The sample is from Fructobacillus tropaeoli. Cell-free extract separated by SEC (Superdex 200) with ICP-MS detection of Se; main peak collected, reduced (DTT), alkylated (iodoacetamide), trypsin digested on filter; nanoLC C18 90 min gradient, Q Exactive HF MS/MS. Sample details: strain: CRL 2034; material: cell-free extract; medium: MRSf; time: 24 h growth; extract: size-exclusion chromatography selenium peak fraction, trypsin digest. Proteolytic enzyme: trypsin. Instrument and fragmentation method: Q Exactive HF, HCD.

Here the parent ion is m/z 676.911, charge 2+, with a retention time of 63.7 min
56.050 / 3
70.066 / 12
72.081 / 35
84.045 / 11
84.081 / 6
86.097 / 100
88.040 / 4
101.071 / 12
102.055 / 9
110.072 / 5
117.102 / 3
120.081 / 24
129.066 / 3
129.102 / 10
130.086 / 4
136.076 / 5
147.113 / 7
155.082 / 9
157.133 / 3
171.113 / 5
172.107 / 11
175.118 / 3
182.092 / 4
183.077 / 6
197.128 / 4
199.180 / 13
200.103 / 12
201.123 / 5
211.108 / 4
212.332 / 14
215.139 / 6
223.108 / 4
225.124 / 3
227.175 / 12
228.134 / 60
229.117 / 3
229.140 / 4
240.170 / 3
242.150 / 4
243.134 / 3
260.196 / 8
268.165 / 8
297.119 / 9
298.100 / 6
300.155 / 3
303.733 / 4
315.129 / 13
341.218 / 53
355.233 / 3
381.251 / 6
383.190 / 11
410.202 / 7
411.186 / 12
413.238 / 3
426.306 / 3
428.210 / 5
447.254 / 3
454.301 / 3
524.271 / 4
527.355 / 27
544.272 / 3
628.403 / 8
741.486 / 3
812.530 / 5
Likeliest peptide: QADLLALTPGILK, almost certain
PTMs: none; Chemical formula: C62H109N15O18; Calculated mass: 1351.8075 Da; Explained intensity: 59%; Bond coverage: 9 of 12; Protein match: Putative hemin transport system permease protein HrtB (FTRO_0100240, A0A3F3HD38); Residues: 82-94; Measured neutral mass: 1351.807 Da; Residues whose order the peaks leave open: Q1-A2, P9-I11
Peak labels:
147.11 y1
260.20 y2
527.36 y5
628.40 y6
741.49 y7
812.53 y8
200.10 b2
315.13 b3
428.21 b4
129.10 y1-H2O
130.09 y1-NH3
454.30 y9-H2O++
182.09 b2-H2O
183.08 b2-NH3
297.12 b3-H2O
298.10 b3-NH3
410.20 b4-H2O
411.19 b4-NH3
524.27 b5-NH3
101.07 a1
172.11 a2
155.08 internal PG
171.11 internal GI
197.13 internal LT-H2O
199.18 internal LL-CO
201.12 internal DL-CO
215.14 internal LT
227.18 internal LL
229.12 internal DL
268.17 internal PGI
300.16 internal ADL
381.25 internal PGIL
413.24 internal ADLL
70.07 imm(P)
84.05 imm(Q-NH3)
84.08 imm(K-NH3)
86.10 imm(L/I)
88.04 imm(D)